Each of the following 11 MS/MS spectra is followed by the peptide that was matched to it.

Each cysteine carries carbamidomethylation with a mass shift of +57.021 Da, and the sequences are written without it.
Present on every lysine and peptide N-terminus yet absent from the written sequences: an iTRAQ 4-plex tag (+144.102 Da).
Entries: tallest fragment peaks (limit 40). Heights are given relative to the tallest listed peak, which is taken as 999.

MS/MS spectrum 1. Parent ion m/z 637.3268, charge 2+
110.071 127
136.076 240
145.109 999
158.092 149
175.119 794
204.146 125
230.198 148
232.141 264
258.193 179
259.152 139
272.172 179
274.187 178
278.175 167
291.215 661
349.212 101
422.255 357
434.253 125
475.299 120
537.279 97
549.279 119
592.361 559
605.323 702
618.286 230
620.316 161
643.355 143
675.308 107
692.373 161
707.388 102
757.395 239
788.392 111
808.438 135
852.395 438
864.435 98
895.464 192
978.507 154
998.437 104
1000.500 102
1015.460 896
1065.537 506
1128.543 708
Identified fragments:
145.11 → tag ion
605.32 → precursor-CH4SO++
291.22 → y1+
592.36 → y4+
852.40 → b7+
422.26 → y2+
232.14 → b1+
618.29 → b5-CH4SO+
895.46 → y7+
274.19 → y1-NH3+
978.51 → y8-CH4SO+
808.44 → y6+
204.15 → a1+
788.39 → b7-CH4SO+
675.31 → b6-CH4SO+
707.39 → y5+
Assignment: SM[+15.9949]STDGLMK
Reliability: strong, 90%

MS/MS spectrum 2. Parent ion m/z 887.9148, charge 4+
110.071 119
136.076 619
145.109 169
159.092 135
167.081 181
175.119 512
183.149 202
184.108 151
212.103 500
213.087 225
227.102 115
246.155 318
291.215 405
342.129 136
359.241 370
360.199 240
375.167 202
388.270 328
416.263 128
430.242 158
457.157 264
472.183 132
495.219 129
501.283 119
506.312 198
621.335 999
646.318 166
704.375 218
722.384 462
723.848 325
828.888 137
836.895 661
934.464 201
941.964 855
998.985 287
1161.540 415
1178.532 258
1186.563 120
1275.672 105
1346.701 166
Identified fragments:
621.34 → b4+
941.96 → y17++
836.90 → y15++
136.08 → Imm-Y
175.12 → y1+
212.10 → internal PN
722.38 → b5+
1161.54 → y11+
359.24 → b2+
723.85 → y13++
246.16 → b1+
998.99 → y18++
457.16 → internal PDED
1178.53 → b9+
360.20 → y3+
213.09 → internal PD
704.38 → b5-H2O+
375.17 → internal PNY
934.46 → b7+
506.31 → b3+
145.11 → tag ion
184.11 → internal PN-CO
342.13 → internal PDE
159.09 → Imm-W
227.10 → internal PE
Assignment: TIFDTPDEDPNYNPLPEERPGGFAWGEGQR
Reliability: strong, 90%

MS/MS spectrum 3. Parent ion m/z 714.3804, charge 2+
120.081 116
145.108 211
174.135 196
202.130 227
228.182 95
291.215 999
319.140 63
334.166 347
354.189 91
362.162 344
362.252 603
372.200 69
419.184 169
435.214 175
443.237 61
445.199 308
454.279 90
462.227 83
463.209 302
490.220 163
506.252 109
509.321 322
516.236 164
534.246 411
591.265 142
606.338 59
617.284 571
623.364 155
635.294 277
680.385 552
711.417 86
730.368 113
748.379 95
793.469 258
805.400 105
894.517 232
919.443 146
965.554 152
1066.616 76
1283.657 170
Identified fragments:
291.22 → y1+
362.25 → y2+
617.28 → b5-H2O+
680.39 → y5+
534.25 → b4+
334.17 → a2+
362.16 → b2+
509.32 → y3+
445.20 → b3-H2O+
463.21 → b3+
635.29 → b5+
793.47 → y6+
894.52 → y7+
202.13 → b1+
145.11 → tag ion
174.14 → a1+
435.21 → a3+
516.24 → b4-H2O+
623.36 → y4+
965.55 → y8+
919.44 → b8+
120.08 → Imm-F
730.37 → b6-H2O+
506.25 → a4+
805.40 → b7+
748.38 → b6+
319.14 → internal GNF
606.34 → y4-NH3+
Assignment: GCTATLGNFAK
Reliability: very strong, 99%

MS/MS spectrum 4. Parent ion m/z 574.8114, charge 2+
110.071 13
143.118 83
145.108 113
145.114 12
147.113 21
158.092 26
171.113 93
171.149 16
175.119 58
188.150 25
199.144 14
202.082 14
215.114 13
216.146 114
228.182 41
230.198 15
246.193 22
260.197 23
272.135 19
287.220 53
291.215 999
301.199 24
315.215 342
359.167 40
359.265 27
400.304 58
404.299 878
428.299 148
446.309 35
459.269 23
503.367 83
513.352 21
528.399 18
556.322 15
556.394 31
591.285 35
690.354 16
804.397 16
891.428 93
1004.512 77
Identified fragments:
145.11 → tag ion
891.43 → y9+
175.12 → y1+
591.29 → y6+
158.09 → y1-NH3+
459.27 → b3+
804.40 → y8+
690.35 → y7+
230.20 → a1+
Assignment: ISNVGSNSAR
Reliability: strong, 90%

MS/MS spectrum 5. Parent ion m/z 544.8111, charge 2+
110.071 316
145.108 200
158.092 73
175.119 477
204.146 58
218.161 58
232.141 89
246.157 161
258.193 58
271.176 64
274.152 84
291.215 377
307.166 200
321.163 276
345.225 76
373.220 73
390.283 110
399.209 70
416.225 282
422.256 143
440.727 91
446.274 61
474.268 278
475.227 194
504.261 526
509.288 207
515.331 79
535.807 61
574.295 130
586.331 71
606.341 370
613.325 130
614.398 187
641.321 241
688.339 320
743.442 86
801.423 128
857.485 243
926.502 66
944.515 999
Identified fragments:
175.12 → y1+
688.34 → b5+
857.49 → y7+
145.11 → tag ion
475.23 → b3+
614.40 → y5+
574.30 → b4+
801.42 → b6+
232.14 → b1+
743.44 → y6+
515.33 → y4+
158.09 → y1-NH3+
271.18 → y2-NH3+
535.81 → precursor-H2O++
204.15 → a1+
Assignment: SNEVNLLR
Reliability: very strong, 99%

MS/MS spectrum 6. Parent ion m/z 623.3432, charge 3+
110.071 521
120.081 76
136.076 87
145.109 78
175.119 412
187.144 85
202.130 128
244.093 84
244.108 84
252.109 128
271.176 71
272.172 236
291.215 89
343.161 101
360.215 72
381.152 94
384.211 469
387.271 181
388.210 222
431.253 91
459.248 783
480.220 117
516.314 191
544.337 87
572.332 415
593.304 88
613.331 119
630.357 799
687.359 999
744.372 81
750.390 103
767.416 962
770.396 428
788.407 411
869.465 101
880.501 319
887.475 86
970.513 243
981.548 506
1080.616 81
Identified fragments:
687.36 → b5+
767.42 → y6+
630.36 → y5+
459.25 → b3+
110.07 → Imm-H
981.55 → y8+
384.21 → y6++
770.40 → b6-H2O+
572.33 → b4+
175.12 → y1+
788.41 → b6+
880.50 → y7+
970.51 → b8-H2O+
388.21 → b2+
516.31 → y4+
387.27 → y3+
202.13 → b1+
252.11 → internal HN
613.33 → y5-NH3+
480.22 → internal HNEV
750.39 → y6-NH3+
343.16 → internal NEV
869.47 → b7-H2O+
381.15 → internal HNE
431.25 → a3+
544.34 → a4+
887.48 → b7+
244.09 → internal NE
1080.62 → y9+
145.11 → tag ion
360.22 → a2+
271.18 → y2-NH3+
Assignment: GWALDTVTIHNEVLR
Reliability: very strong, 99%

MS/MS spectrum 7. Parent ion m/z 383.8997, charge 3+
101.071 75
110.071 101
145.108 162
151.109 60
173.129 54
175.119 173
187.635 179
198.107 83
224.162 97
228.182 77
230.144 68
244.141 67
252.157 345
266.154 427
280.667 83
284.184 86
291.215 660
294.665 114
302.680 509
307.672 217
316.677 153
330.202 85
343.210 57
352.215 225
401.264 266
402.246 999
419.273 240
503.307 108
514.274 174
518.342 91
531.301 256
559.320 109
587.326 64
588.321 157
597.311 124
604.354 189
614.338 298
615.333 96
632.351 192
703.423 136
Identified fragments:
402.25 → y2-NH3+
291.22 → y1+
266.15 → b3++
614.34 → b4-H2O+
401.26 → y2-H2O+
531.30 → b3+
419.27 → y2+
307.67 → b4-H2O++
632.35 → b4+
604.35 → a4+
514.27 → b3-NH3+
145.11 → tag ion
316.68 → b4++
503.31 → a3+
518.34 → y3+
101.07 → Imm-Q
151.11 → b1++
Assignment: RTETVQK
Reliability: very strong, 99%

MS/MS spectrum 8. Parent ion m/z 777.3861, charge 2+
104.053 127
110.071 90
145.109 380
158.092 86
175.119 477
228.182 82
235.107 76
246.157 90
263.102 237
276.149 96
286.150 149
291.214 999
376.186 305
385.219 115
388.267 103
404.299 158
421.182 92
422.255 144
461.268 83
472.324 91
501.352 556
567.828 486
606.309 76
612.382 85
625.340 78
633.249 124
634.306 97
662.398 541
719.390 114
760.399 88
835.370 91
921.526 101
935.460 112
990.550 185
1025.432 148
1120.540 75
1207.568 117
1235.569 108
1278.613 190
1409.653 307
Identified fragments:
175.12 → y1+
145.11 → tag ion
1278.61 → y13+
104.05 → Imm-M
1207.57 → y12+
719.39 → y7+
935.46 → y9+
276.15 → b1+
835.37 → b7+
158.09 → y1-NH3+
1120.54 → y11+
Assignment: MASGQSEVAVGMSR
Reliability: strong, 90%

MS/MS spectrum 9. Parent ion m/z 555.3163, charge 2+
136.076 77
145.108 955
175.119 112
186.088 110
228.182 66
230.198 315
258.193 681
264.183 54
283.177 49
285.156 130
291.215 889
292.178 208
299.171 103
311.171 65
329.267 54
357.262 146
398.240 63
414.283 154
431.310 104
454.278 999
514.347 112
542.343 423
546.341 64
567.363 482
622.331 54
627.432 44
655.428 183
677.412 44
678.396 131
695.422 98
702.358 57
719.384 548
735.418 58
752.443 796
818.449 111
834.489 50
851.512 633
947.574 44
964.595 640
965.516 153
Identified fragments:
145.11 → tag ion
719.38 → y7+
292.18 → b1+
175.12 → y1+
818.45 → y8+
136.08 → Imm-Y
702.36 → y7-NH3+
264.18 → a1+
622.33 → y6+
Assignment: FVPGGVYAR
Reliability: strong, 90%

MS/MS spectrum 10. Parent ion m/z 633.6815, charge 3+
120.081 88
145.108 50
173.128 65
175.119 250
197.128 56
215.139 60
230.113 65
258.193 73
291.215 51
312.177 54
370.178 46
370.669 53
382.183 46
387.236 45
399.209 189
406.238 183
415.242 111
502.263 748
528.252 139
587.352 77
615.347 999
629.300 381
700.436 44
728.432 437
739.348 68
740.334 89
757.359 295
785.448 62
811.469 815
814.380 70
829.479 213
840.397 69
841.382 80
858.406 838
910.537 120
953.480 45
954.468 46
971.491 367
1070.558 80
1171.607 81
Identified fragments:
615.35 → b4+
858.41 → y7+
811.47 → b6-H2O+
502.26 → b3+
728.43 → b5+
629.30 → y5+
971.49 → y8+
757.36 → y6+
175.12 → y1+
829.48 → b6+
399.21 → y3+
528.25 → y4+
910.54 → b7-H2O+
740.33 → y6-NH3+
1171.61 → y10+
841.38 → y7-NH3+
1070.56 → y9+
587.35 → a4+
258.19 → b1+
840.40 → y7-H2O+
739.35 → y6-H2O+
230.11 → internal TQ
215.14 → internal IT
197.13 → internal IT-H2O
312.18 → y2+
370.67 → y6-NH3++
145.11 → tag ion
382.18 → y3-NH3+
370.18 → y6-H2O++
954.47 → y8-NH3+
953.48 → y8-H2O+
387.24 → b2+
700.44 → a5+
Assignment: LEDLITVITQTESHR
Reliability: very strong, 99%

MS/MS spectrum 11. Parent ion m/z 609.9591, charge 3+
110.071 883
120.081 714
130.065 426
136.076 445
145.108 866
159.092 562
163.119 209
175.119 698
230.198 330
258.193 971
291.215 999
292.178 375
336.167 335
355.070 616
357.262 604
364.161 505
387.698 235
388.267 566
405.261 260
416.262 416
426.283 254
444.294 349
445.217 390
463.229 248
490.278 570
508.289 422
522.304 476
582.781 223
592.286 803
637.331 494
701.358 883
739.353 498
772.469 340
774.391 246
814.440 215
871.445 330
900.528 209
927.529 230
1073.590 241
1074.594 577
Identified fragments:
110.07 → Imm-H
145.11 → tag ion
592.29 → b4+
120.08 → Imm-F
175.12 → y1+
739.35 → b5+
637.33 → y5+
522.30 → y4+
445.22 → b3+
871.45 → y7+
774.39 → y6+
387.70 → y6++
Assignment: NGEFFMSPHDFVTR
Reliability: very strong, 99%

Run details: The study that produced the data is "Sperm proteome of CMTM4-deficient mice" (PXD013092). Material from Mus musculus was analysed. Sample details: material: sperm; itraq mix: Cmtm4 knockout and wild type. For digestion, trypsin was used. Analysis was carried out on Q Exactive.